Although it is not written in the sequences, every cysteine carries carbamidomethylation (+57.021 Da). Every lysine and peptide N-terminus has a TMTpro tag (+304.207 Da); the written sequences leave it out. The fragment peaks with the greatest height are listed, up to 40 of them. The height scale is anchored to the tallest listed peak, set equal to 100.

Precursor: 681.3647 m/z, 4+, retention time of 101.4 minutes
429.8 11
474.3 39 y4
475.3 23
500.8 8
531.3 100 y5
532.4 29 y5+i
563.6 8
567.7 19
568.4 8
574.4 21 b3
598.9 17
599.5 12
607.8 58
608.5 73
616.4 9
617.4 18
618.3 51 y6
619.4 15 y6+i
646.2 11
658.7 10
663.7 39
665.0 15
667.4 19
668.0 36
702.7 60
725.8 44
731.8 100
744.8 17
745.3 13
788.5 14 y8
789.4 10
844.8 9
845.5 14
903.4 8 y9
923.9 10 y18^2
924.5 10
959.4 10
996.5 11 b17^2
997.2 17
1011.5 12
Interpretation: GIVQSSGNSVLCSLLDGLSGPTTR
P(correct): 99%
Other contenders: none
PTMs: only the fixed ones; Calculated mass: 2721.4292 Da; Mass error: +0.2 ppm; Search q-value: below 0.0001; Neutral mass: 2721.430 Da

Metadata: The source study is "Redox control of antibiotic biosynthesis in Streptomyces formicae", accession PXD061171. Source organism: Streptomyces formicae. Conditions of this sample: material: whole-cell biomass; medium: SFM agar; time: 5 days growth. Digested with trypsin. These are CID spectra acquired on Orbitrap Eclipse. Low-resolution MS/MS; allow 0.5 m/z on fragment masses.